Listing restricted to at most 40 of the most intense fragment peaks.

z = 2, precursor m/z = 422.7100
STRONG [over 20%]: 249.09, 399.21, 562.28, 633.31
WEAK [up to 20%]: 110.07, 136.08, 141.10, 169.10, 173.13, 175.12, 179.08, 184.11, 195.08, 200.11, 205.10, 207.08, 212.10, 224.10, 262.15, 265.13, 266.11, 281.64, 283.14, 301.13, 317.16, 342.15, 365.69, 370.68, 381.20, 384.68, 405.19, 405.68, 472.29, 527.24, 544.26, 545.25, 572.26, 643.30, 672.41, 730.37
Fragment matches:
m/z 562.28: y4
m/z 633.31: y5
m/z 399.21: y3
m/z 262.15: y2
m/z 212.10: b2
m/z 195.08: b2-NH3
m/z 365.69: y6++
m/z 175.12: y1
m/z 266.11: b3-NH3
m/z 301.13: int. YH
m/z 169.10: int. PA
m/z 141.10: int. PA-CO
m/z 136.08: immonium Y
m/z 110.07: immonium H
m/z 265.13: b3-H2O
m/z 544.26: y4-H2O
m/z 545.25: y4-NH3
m/z 283.14: b3
m/z 184.11: a2
m/z 730.37: y6
m/z 317.16: y5++
m/z 281.64: y4++
m/z 381.20: y3-H2O
Top candidate: NPAYHSR
Match confidence: 99%
Runners-up: none close
Modified residues: none
Elemental formula: C36H53N13O11
Error: +7.9 ppm
Matched intensity: 68%
Bond coverage: 6 of 6
Observed mass: 843.405 Da

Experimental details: This sample is of Homo sapiens origin. Fragmentation was carried out by HCD.